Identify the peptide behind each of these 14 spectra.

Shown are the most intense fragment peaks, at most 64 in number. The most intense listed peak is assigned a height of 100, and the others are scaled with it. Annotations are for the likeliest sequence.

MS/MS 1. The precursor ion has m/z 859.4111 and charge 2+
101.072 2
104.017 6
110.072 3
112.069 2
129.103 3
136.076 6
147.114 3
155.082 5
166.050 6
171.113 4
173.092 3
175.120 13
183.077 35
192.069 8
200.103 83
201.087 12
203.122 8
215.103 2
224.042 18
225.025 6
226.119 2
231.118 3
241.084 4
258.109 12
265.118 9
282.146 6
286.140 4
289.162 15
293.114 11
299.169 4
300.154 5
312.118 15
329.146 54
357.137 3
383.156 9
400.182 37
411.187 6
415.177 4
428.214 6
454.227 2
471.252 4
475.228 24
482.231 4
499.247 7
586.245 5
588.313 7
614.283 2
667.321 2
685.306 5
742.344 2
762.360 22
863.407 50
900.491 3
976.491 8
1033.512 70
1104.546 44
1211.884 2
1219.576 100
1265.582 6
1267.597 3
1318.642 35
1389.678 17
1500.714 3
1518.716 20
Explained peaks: y1 175.12 | y2 289.16 | y4 475.23 | y5 588.31 | y6 762.36 | y7 863.41 | y8 976.49 | y9 1033.51 | y10 1104.55 | y11 1219.58 | y12 1318.64 | y13 1389.68 | y14 1518.72 | b2 200.10 | b3 329.15 | b4 400.18 | b5 499.25 | b6 614.28 | b8 742.34 | y14-H2O 1500.71 | b2-NH3 183.08 | b3-NH3 312.12 | b4-NH3 383.16 | b5-NH3 482.23 | AV internal 171.11 | EA-CO internal 173.09 | EA internal 201.09 | VD internal 215.10 | QE internal 258.11 | EAV-H2O internal 282.15 | AVD internal 286.14 | EAV internal 300.15 | QEAV internal 428.21 | Q immonium 101.07
Top hit: AQEAVDAGITC[+71.0371]LGENR
Posterior probability: 0.90
Close rivals: none
From protein: Pyridoxal phosphate homeostasis protein (ylmE, O31727)
Measured neutral mass: 1716.808 Da

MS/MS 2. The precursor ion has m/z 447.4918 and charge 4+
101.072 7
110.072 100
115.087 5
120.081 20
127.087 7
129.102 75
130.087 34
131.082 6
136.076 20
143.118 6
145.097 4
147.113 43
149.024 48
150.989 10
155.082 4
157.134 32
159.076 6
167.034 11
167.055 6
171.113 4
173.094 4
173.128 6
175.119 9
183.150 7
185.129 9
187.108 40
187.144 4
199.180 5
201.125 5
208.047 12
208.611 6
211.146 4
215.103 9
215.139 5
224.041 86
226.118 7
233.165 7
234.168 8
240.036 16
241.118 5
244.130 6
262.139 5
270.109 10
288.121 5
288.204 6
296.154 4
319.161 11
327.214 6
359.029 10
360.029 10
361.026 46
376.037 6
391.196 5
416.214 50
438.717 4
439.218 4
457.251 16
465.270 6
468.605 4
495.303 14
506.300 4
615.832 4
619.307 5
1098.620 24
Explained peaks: y1 147.11 | y2 262.14 | y3 319.16 | y4 416.21 | y4++ 208.61 | b2 244.13 | y1-H2O 129.10 | y1-NH3 130.09 | b2-H2O 226.12 | PGD internal 270.11 | Q immonium 101.07 | H immonium 110.07
Top hit: DKVQTLHGEIHIPGDK
Posterior probability: 0.90
Close rivals: none
PTMs: none
Share of listed intensity explained: 37%
Bond coverage: 5 of 15
From protein: 3-phosphoshikimate 1-carboxyvinyltransferase (aroA, P20691)
Measured neutral mass: 1785.938 Da
Order taken from the database: D1-K2, V3-I12

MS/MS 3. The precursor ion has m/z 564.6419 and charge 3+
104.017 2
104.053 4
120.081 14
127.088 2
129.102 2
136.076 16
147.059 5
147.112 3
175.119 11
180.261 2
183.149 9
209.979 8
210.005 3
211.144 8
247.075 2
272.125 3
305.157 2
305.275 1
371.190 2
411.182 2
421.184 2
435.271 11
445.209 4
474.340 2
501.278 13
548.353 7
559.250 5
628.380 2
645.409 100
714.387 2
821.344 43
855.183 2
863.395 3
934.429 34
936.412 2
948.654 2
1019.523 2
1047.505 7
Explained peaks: y1 175.12 | y3 435.27 | y4 548.35 | y5 645.41 | b5 559.25 | b7 821.34 | b7++ 411.18 | b8 934.43 | b9 1047.51 | y2-NH3 305.16 | y5-NH3 628.38 | a9 1019.52 | LP-CO internal 183.15 | LP internal 211.14 | F immonium 120.08
Top hit: GERTDFDLLPLIFR
Posterior probability: 0.99
Close rivals: none
PTMs: none
Share of listed intensity explained: 75%
Bond coverage: 7 of 13
From protein: Nitric oxide synthase oxygenase (nos, O34453)
Measured neutral mass: 1690.904 Da
Order taken from the database: G1-D5, F6-D7, I12-F13

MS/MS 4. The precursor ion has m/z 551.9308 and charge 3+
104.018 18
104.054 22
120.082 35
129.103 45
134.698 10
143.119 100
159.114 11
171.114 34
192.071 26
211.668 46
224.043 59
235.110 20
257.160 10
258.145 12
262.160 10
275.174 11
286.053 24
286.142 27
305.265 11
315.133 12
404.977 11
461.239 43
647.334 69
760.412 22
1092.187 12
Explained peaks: y2 275.17 | y4 461.24 | y6 647.33 | y7 760.41 | b2 171.11 | b3 286.14 | y1-H2O 129.10 | y2-H2O 257.16 | a2 143.12 | a3 258.15 | FS internal 235.11 | GEQ internal 315.13 | M immonium 104.05 | F immonium 120.08
Top hit: GLDFSENMLSVGEQK
Posterior probability: 0.90
Close rivals: none
PTMs: none
Share of listed intensity explained: 66%
Bond coverage: 6 of 14
From protein: Demethylmenaquinone methyltransferase (menG, P31113)
Measured neutral mass: 1652.771 Da
Order taken from the database: G1-L2, F4-M8, S10-V11, G12-E13, Q14-K15

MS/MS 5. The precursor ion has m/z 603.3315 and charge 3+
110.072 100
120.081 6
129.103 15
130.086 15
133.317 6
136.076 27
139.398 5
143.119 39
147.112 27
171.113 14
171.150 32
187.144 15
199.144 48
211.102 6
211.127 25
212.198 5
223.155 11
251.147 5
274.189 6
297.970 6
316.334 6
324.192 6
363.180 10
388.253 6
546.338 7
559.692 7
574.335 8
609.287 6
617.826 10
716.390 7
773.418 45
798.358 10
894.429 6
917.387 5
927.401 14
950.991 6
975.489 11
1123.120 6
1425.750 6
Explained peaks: y1 147.11 | y4 388.25 | y8 716.39 | y9 773.42 | y14++ 617.83 | b3 324.19 | b5 574.34 | y1-H2O 129.10 | y1-NH3 130.09 | a5 546.34 | H immonium 110.07
Top hit: [Gln->pyro-Glu]-QIVLHPGAHVGAGAEAGIK
Posterior probability: 0.90
Close rivals: none
PTMs: cyclisation to pyroglutamate on the N-terminus
Share of listed intensity explained: 41%
Bond coverage: 6 of 18
From protein: Probable endonuclease 4 (nfo, P54476)
Measured neutral mass: 1806.973 Da
Order taken from the database: Q1-V3, L4-H5, P6-V10, A12-E15, A16-I18

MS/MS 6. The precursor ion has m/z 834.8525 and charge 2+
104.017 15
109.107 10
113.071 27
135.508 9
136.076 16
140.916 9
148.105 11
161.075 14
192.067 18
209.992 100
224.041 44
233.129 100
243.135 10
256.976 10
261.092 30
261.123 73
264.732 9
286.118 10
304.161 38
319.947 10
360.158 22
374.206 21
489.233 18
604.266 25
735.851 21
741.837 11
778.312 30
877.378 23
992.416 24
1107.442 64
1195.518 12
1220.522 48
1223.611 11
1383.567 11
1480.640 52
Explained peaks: y2 304.16 | y5 604.27 | y6 778.31 | y7 877.38 | y8 992.42 | y9 1107.44 | y10 1220.52 | y11 1383.57 | y12 1480.64 | b3 286.12 | a2 161.08 | PYL internal 374.21 | PYLD internal 489.23 | Y immonium 136.08
Top hit: GMPYLDDVC[+71.0371]NADER
Posterior probability: 0.90
Close rivals: none
From protein: Uncharacterized oxidoreductase YfiI (yfiI, P94437)
Measured neutral mass: 1667.690 Da

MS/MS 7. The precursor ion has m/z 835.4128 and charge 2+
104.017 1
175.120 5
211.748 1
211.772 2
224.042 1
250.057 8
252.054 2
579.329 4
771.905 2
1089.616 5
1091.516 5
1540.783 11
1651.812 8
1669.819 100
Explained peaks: y1 175.12 | y4 579.33 | y12 1540.78 | b9 1091.52 | p 1669.82
Top hit: EIREAFTEDQIYR
Posterior probability: 0.90
Close rivals: none
PTMs: none
Share of listed intensity explained: 81%
Bond coverage: 3 of 12
From protein: Glucose-6-phosphate 1-dehydrogenase (zwf, P54547)
Measured neutral mass: 1668.811 Da
Order taken from the database: I2-D9, Q10-Y12

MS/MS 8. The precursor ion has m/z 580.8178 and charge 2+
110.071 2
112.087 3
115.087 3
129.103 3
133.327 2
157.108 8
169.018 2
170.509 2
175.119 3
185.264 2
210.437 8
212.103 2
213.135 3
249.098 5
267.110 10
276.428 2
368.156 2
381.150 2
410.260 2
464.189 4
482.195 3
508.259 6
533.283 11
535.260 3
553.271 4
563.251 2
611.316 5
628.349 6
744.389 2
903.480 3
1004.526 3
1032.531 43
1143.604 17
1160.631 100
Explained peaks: y5 628.35 | y7 903.48 | y8 1004.53 | b4 533.28 | y1-H2O 129.10 | p 1160.63 | R-NH3 immonium 112.09
Top hit: RTFQPNNRK
Posterior probability: 0.90
Close rivals: none
PTMs: none
Share of listed intensity explained: 47%
Bond coverage: 3 of 8
From protein: Large ribosomal subunit protein bL34 (rpmH, P05647)
Measured neutral mass: 1159.621 Da
Order taken from the database: F3-Q4, P5-K9

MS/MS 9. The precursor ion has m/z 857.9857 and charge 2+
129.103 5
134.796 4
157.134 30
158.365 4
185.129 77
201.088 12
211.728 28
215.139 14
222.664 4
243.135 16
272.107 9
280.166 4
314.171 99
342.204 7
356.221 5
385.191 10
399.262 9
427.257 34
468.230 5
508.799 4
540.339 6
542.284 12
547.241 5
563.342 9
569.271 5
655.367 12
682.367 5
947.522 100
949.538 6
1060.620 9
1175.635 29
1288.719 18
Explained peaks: y5 563.34 | y8 947.52 | y9 1060.62 | y10 1175.64 | y11 1288.72 | b2 185.13 | b3 314.17 | b4 427.26 | b5 540.34 | b6 655.37 | y1-H2O 129.10 | a2 157.13 | a4 399.26 | AE internal 201.09 | IT internal 215.14 | EL internal 243.14 | PC[+71.0371] internal 272.11 | LLD internal 342.20 | ELL internal 356.22 | IPC[+71.0371] internal 385.19
Top hit: LAELLDIPC[+71.0371]ITTITK
Posterior probability: 0.90
Close rivals: none
From protein: Electron transfer flavoprotein subunit beta (etfB, P94550)
Measured neutral mass: 1713.957 Da

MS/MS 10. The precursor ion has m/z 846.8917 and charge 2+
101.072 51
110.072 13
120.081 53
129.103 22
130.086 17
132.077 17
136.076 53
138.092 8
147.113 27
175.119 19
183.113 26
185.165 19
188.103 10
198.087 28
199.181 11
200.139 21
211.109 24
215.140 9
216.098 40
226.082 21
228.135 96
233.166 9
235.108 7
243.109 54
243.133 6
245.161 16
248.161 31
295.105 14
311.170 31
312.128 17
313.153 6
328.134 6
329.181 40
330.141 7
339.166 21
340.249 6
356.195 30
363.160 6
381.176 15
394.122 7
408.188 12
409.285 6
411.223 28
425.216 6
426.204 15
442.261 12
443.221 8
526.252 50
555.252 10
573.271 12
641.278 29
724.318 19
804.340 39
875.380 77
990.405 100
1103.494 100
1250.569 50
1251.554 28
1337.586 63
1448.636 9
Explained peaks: y1 147.11 | y2 248.16 | y3 411.22 | y4 526.25 | y5 641.28 | y6 804.34 | y7 875.38 | y8 990.41 | y9 1103.49 | y10 1250.57 | y11 1337.59 | b2 228.14 | b3 356.20 | b4 443.22 | y1-H2O 129.10 | y1-NH3 130.09 | y12-NH3 1448.64 | y12-H2O++ 724.32 | b2-NH3 211.11 | b3-NH3 339.17 | b4-H2O 425.22 | b4-NH3 426.20 | b5-NH3 573.27 | a2 200.14 | QS-CO internal 188.10 | QS-H2O internal 198.09 | QS internal 216.10 | SF internal 235.11 | NQ internal 243.11 | NQS-H2O internal 312.13 | NQS internal 330.14 | YDD internal 394.12 | Q immonium 101.07 | F immonium 120.08 | Y immonium 136.08
Top hit: LNQSFLDAYDDYTK
Posterior probability: 0.99
Close rivals: none
PTMs: none
Share of listed intensity explained: 77%
Bond coverage: 12 of 13
From protein: DNA methyltransferase A (dnmA, O31504)
Measured neutral mass: 1691.769 Da
Order taken from the database: L1-N2

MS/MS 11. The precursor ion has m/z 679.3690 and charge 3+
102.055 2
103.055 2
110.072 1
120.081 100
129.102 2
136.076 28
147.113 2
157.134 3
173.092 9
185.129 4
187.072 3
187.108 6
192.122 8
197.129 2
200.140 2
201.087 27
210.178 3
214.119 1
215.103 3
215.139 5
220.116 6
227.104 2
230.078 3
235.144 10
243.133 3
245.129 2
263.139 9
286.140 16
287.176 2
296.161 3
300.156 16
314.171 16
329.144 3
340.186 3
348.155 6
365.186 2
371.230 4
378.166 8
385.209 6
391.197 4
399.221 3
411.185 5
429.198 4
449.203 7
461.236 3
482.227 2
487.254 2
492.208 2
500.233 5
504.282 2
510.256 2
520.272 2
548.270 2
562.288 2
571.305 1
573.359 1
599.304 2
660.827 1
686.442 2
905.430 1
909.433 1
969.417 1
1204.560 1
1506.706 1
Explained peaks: y1 147.11 | y5 573.36 | y6 686.44 | b4 520.27 | b7 909.43 | y1-H2O 129.10 | E immonium 102.06 | Y immonium 136.08
Top hit: YKEVYPELAEQLELAIK
Posterior probability: 0.90
Close rivals: none
PTMs: none
Share of listed intensity explained: 10%
Bond coverage: 5 of 16
From protein: Transketolase (tkt, P45694)
Measured neutral mass: 2035.085 Da
Order taken from the database: Y1-V4, Y5-E7, L8-Q11, E13-I16

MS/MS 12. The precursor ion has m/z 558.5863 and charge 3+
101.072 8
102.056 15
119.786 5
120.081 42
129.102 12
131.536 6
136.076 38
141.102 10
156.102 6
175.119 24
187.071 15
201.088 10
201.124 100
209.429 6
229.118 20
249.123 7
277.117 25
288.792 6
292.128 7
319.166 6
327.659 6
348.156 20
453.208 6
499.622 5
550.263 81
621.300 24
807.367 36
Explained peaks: y1 175.12 | y3 453.21 | y4 550.26 | y5 621.30 | y7 807.37 | b2 229.12 | a2 201.12 | GE internal 187.07 | EA internal 201.09 | FE-CO internal 249.12 | FE internal 277.12 | YQ internal 292.13 | FEA internal 348.16 | Q immonium 101.07 | E immonium 102.06 | F immonium 120.08 | Y immonium 136.08
Top hit: DIFEAYQGEAPYDR
Posterior probability: 0.90
Close rivals: none
PTMs: none
Share of listed intensity explained: 88%
Bond coverage: 6 of 13
From protein: Uncharacterized aminotransferase YhxA (yhxA, P33189)
Measured neutral mass: 1672.737 Da
Order taken from the database: D1-I2, F3-Q7, G8-E9, Y12-D13

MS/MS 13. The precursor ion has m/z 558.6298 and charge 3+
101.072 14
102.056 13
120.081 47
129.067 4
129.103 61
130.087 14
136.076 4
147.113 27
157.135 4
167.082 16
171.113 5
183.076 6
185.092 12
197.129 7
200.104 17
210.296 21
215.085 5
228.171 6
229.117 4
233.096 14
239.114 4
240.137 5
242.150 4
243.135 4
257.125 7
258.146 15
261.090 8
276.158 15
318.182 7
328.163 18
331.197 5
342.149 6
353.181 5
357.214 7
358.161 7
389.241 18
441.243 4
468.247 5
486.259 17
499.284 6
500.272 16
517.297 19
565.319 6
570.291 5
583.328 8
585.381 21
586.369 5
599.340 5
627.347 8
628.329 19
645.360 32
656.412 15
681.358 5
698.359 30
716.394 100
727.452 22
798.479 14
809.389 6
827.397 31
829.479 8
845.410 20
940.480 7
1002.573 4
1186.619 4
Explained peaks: y1 147.11 | y2 276.16 | y3 389.24 | y4 517.30 | y5 645.36 | y6 716.39 | y7 829.48 | y10 1186.62 | b2 261.09 | b7 845.41 | y1-H2O 129.10 | y1-NH3 130.09 | y2-H2O 258.15 | y4-H2O 499.28 | y4-NH3 500.27 | y5-H2O 627.35 | y5-NH3 628.33 | b3-H2O 342.15 | b5-H2O 583.33 | b6-H2O 698.36 | b7-H2O 827.40 | b8-H2O 940.48 | b10-H2O++ 570.29 | a1 102.06 | a2 233.10 | AQ internal 200.10 | VK internal 228.17 | LD internal 229.12 | QI internal 242.15 | EI internal 243.14 | QQ internal 257.13 | AQQ internal 328.16 | KLD internal 357.21 | LDE internal 358.16 | KLDE internal 486.26 | Q immonium 101.07
Top hit: EMVKLDEIAQQIEK
Posterior probability: 0.99
Close rivals: none
PTMs: none
Share of listed intensity explained: 69%
Bond coverage: 9 of 13
From protein: Heme-based aerotactic transducer HemAT (hemAT, O07621)
Measured neutral mass: 1672.868 Da
Order taken from the database: E1-M2, V3-K4, L5-E7

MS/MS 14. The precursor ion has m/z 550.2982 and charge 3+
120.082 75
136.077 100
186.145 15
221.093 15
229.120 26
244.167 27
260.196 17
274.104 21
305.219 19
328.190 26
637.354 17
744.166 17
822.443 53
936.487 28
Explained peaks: y2 260.20 | y4++ 244.17 | y7 822.44 | b3 274.10 | DI internal 229.12 | Y immonium 136.08
Top hit: SADIVEVIGDYVQLK
Posterior probability: 0.90
Close rivals: none
PTMs: none
Share of listed intensity explained: 53%
Bond coverage: 4 of 14
From protein: DNA primase (dnaG, P05096)
Measured neutral mass: 1647.873 Da
Order taken from the database: S1-D3, I4-I8, G9-Y11, V12-Q13, L14-K15

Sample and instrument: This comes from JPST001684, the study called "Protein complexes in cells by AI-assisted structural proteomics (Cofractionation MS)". Species sampled: Bacillus subtilis subsp. subtilis str. 168. Digest: trypsin. The instrument used was Q Exactive.